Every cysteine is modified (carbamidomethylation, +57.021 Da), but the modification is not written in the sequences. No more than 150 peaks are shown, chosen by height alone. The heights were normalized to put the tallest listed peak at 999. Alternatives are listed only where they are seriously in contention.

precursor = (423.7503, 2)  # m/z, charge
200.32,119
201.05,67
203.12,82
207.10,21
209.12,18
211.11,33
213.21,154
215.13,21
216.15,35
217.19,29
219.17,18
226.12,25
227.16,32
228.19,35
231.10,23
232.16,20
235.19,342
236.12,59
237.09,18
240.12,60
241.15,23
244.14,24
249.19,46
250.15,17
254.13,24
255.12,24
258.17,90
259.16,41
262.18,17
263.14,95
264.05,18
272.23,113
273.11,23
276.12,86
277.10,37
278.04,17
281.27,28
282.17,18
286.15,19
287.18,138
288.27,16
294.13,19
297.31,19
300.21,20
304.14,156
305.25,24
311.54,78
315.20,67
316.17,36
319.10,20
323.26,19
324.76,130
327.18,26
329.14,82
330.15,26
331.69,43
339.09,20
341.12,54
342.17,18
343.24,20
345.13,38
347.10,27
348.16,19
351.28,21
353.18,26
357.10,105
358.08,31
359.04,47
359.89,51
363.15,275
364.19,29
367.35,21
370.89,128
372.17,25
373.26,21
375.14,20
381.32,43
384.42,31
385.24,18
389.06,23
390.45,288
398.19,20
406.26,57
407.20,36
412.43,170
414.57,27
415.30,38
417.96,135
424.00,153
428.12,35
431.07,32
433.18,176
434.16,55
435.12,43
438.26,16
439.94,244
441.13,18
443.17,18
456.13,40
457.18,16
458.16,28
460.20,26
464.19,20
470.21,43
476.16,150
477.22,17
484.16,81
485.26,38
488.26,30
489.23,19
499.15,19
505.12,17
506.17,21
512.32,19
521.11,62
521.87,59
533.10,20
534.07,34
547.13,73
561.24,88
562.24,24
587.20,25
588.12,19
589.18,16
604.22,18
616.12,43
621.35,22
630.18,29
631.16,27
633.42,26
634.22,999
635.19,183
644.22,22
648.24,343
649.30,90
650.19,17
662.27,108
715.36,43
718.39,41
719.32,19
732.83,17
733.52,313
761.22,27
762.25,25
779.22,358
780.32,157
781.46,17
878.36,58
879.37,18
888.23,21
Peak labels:
276.12  y2
363.15  y3
476.16  y4
634.22  y6
733.52  y7
213.21  b2
300.21  b3
484.16  b5
258.17  y2-H2O
715.36  y7-H2O
353.18  b4-H2O
272.23  a3
364.19  y3 M+1
477.22  y4 M+1
635.19  y6 M+1
Peptide call: IVSALSEK (0.99)
Chemical formula: C37H67N9O13
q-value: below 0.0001
Measured neutral mass: 845.486 Da

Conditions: The origin of the sample is Bacillus subtilis subsp. subtilis NCIB 3610 = ATCC 6051 = DSM 10. Recorded for this sample: strain: NCIB 3610; material: pellicle biofilm cells; time: 32 h. Cleaved with trypsin. For these spectra the fragmentation method was HCD. The fragment scans are low resolution (about ±0.5 m/z).